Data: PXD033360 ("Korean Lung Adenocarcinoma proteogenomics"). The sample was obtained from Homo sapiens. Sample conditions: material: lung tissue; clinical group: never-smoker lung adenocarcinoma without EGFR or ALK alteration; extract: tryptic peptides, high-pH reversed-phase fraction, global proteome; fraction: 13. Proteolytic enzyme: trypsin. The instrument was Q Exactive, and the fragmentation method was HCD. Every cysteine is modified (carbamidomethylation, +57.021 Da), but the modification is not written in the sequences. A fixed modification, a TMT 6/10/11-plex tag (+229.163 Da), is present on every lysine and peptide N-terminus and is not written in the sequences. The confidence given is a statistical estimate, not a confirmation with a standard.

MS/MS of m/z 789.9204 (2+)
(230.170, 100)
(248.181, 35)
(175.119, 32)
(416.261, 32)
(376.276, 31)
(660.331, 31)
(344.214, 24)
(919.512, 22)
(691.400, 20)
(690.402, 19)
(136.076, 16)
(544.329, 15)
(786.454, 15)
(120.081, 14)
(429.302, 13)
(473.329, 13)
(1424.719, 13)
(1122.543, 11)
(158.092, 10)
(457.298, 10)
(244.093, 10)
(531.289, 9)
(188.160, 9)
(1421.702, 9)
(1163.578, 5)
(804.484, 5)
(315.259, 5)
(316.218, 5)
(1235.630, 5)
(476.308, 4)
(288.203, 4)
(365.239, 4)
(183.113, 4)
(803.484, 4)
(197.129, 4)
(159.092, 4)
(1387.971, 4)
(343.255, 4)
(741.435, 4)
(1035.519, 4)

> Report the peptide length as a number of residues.
11 amino acid residues.

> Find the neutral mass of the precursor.
Result 1577.826 Da; calc: (m/z − 1.00728) × 2.

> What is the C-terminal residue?
Arginine, symbol R.

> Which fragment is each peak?
175.119 y1 +R | 288.203 y2 +L | 416.261 y3 +Q | 531.289 y4 +D | 660.331 y5 +E | 1035.519 y8 +FLD | 1122.543 y9 +S | 1235.630 y10 +L | 344.214 b1 +N | 457.298 b2 +L | 544.329 b3 +S | 691.400 b4 +F | 804.484 b5 +L | 919.512 b6 +D | 1163.578 b8 +ED | 158.092 y1-NH3 | 316.218 a1 | 429.302 a2 | 244.093 internal-DQ | 120.081 imm(F) | 230.170 intact tag

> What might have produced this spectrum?
NLSFLDEDQLR (0.99)